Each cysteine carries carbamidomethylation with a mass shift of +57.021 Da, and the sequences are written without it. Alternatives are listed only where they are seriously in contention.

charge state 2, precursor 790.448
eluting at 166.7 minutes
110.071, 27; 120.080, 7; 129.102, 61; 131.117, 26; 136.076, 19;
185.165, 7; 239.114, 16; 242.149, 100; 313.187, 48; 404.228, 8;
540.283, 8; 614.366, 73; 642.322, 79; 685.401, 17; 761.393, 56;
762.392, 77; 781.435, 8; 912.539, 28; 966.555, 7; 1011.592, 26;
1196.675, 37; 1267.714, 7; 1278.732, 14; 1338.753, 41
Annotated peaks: y3 +WAK (404.228), y5 +PI (614.366), y6 +A (685.401), y8 +NL (912.539), y9 +V (1011.592), y11 +GQ (1196.675), y12 +A (1267.714), y13 +A (1338.753), b2 +LQ (242.149), b3 +A (313.187), y1-H2O (129.102), parent-H2O²⁺ (781.435)
Plausible peptides:
1) LQAAGQVNLAPIWAK	firm, 99%
Explained intensity: 57%
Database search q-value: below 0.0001
Protein: DUF748 domain-containing protein (PP_4704, Q88DW4)
Protein positions: 426-440
Protein's organism: Pseudomonas putida
Neutral mass: 1578.881 Da
Residues the ladder does not order: L1-Q2, G5-Q6, N8-L9, P11-I12, W13-K15

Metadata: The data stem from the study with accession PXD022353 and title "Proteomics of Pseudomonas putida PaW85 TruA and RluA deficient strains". In terms of species, the sample is from Pseudomonas putida KT2440. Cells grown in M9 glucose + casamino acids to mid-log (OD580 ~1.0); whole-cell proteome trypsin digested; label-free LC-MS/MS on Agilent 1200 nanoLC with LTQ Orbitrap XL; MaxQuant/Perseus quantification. The sample: strain: PaW85 (KT2440 isogenic); material: whole cells; genotype: rluA deletion; medium: M9 glucose + casamino acids; time: mid-log phase. enzyme=trypsin. The spectra were recorded on LTQ Orbitrap XL.